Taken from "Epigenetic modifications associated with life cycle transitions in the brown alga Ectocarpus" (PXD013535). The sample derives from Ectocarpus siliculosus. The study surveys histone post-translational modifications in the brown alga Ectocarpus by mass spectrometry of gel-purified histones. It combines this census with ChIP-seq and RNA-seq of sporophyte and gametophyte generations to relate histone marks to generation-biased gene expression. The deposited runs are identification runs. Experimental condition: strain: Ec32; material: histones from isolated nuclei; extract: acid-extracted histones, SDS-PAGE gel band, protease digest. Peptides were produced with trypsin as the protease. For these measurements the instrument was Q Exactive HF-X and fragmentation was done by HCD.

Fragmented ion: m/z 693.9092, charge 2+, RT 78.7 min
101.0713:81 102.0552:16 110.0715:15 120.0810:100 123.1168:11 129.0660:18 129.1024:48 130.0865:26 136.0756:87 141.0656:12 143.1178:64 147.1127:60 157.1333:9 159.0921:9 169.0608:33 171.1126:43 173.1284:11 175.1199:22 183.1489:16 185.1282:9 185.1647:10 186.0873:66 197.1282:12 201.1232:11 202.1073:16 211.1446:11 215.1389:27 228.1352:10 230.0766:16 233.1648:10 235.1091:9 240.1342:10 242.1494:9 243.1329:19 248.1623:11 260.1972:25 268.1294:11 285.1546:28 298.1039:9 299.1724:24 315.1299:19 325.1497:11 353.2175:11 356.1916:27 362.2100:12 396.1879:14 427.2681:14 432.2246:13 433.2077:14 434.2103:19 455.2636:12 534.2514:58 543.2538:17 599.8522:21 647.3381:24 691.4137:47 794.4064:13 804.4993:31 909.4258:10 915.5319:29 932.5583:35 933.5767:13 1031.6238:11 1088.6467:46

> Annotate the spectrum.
{"101.07": "immonium Q", "120.08": "immonium F", "129.10": "y1-H2O", "130.09": "y1-NH3", "143.12": "a2", "147.11": "y1", "171.11": "b2", "260.20": "y2", "285.15": "internal QGV", "299.17": "b3", "356.19": "b4", "427.27": "a5", "432.22": "internal LGNF", "455.26": "b5", "691.41": "y6", "804.50": "y7", "915.53": "y8-NH3", "932.56": "y8", "1031.62": "y9", "1088.65": "y10"}

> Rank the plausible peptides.
GLQGVQLGNFLIK [0.99]

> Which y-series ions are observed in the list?
y1, y2, y6, y7, y8, y9 and y10.

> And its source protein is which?
Malonyl-CoA decarboxylase (Esi_0311_0006, D7FWQ7), residues 377 to 389.

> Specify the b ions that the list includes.
b2, b3, b4 and b5.